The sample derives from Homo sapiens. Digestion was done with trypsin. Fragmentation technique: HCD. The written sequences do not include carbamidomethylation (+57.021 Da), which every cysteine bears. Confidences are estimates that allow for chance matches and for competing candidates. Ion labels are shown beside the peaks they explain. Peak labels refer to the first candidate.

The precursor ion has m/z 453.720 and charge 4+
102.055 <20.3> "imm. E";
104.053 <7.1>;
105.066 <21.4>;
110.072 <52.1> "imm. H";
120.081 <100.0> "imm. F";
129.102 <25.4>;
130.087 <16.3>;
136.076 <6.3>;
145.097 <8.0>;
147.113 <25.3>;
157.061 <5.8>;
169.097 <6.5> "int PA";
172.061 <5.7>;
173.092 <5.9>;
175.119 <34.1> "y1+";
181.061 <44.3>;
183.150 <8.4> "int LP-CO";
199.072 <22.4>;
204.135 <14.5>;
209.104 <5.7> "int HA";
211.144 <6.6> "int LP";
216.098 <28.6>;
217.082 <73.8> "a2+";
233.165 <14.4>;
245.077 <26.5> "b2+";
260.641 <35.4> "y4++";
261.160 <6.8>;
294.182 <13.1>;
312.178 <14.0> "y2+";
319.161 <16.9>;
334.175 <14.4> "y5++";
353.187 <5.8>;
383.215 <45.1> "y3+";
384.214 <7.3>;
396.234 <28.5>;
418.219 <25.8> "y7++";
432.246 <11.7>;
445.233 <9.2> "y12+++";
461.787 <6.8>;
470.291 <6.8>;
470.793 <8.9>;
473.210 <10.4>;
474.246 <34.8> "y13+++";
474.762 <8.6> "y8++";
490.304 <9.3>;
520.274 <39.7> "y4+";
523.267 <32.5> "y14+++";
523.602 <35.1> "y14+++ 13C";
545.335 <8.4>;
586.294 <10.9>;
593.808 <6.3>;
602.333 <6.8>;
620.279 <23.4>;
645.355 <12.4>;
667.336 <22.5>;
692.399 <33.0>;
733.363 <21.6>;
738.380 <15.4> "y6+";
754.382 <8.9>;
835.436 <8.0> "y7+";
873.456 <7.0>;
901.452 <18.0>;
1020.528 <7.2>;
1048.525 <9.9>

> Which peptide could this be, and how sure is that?
DEFSGRGDLPAFHAHR (confident, 99%)

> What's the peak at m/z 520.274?
At m/z 520.274 the ion is y4+, which denotes the last 4 residues (HAHR), charge 1+.

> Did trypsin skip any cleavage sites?
Uncut after R6; total 1.

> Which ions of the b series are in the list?
b2.

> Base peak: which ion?
m/z 120.081 represents imm. F, namely the immonium ion of phenylalanine.